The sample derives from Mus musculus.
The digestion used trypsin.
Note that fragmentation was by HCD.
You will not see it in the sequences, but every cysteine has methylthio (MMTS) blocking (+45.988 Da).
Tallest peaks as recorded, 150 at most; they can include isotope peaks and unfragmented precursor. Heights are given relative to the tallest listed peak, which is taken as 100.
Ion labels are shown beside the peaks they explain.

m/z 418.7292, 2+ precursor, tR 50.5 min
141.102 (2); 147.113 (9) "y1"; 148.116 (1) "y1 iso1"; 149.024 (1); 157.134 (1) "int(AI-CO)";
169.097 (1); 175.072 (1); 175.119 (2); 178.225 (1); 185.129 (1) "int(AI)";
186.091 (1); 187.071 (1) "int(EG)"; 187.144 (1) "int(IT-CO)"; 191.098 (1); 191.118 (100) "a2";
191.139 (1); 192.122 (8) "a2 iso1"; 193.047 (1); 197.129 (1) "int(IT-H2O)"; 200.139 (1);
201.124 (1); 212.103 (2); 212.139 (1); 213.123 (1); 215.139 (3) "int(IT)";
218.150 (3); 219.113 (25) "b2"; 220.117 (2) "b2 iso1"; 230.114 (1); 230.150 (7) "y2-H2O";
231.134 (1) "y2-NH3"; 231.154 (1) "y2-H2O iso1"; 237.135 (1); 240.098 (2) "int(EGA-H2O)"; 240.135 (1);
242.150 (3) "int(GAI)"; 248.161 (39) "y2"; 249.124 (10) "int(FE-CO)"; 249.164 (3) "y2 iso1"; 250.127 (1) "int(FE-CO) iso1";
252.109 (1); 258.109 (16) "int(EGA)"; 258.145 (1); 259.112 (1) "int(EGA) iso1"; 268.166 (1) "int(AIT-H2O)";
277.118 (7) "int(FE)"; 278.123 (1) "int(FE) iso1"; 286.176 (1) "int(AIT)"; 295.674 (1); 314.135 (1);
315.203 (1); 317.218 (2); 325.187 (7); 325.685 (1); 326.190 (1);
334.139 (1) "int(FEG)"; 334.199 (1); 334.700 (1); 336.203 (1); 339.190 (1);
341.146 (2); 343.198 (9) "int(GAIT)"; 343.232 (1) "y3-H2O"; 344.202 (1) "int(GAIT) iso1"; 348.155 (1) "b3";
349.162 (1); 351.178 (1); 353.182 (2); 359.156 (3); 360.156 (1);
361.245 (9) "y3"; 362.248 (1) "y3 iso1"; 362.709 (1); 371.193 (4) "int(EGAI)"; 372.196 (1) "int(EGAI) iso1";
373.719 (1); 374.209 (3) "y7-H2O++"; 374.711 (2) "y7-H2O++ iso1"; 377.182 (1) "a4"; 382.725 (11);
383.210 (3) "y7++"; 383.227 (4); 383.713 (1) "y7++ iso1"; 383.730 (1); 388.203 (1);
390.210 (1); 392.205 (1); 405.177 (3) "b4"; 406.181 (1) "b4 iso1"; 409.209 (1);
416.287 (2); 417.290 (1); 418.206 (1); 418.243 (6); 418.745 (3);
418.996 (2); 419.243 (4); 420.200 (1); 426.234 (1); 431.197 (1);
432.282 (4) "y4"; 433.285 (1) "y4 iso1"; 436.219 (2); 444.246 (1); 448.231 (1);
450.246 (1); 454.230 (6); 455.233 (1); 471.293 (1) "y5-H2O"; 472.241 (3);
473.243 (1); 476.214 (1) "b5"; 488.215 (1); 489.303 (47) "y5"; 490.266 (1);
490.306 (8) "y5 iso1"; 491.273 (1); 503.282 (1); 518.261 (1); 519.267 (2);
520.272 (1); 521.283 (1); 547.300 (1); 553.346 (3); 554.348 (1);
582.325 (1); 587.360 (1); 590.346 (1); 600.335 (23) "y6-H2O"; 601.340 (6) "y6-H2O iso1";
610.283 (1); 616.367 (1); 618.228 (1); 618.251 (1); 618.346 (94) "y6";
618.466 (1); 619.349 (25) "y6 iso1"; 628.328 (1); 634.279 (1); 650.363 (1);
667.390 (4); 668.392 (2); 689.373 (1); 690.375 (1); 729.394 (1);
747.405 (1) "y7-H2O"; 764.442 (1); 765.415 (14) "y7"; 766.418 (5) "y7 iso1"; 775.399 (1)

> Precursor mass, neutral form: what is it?
First m/z − 1.00728, then × 2: 835.444 Da.

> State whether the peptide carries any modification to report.
Nope.

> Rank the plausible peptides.
- AFEGAITK: 0.99

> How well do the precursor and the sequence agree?
The computed m/z is 418.7293; the error is therefore -0.1 ppm.

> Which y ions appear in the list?
y1, y2, y3, y4, y5, y6 and y7.